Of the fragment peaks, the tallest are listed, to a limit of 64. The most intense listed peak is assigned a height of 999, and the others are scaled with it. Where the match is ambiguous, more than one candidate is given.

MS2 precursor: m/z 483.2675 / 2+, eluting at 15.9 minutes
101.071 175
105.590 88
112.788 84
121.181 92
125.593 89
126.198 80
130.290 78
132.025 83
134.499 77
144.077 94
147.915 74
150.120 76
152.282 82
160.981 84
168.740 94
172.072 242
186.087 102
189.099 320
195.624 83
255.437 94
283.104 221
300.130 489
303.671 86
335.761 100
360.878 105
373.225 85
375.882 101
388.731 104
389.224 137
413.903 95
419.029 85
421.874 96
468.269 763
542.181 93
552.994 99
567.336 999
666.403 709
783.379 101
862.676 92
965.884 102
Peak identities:
imm Q 101.071
a2 144.077
b2 172.072
internal GQ 186.087
b3-NH3 283.104
b3 300.130
y7-NH3^2 389.224
y4 468.269
y5 567.336
y6 666.403
Best hit: NGQVVGHVR, confident, 99%
PTMs: none | Molecular formula: C40H68N16O12 | Calculated mass: 964.5203 Da | Error: +0.2 ppm | Intensity explained: 57% | Bonds covered: 4 of 8 | Neutral mass: 964.520 Da

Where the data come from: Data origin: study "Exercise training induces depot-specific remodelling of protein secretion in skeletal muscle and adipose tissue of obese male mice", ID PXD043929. The specimen is from Mus musculus. The study asks how exercise training changes the proteins secreted by skeletal muscle and adipose tissue in obese male mice. Explants of extensor digitorum longus and soleus muscle, visceral and subcutaneous fat from sedentary and exercise-trained obese mice were incubated in serum-free medium, and the conditioned medium was analysed by proteomics. Conditions of this sample: material: visceral (epididymal) adipose tissue explant secretome; treatment: exercise training; health: obese; medium: EX-CELL 325 PF CHO serum-free medium. The enzyme used for digestion was trypsin.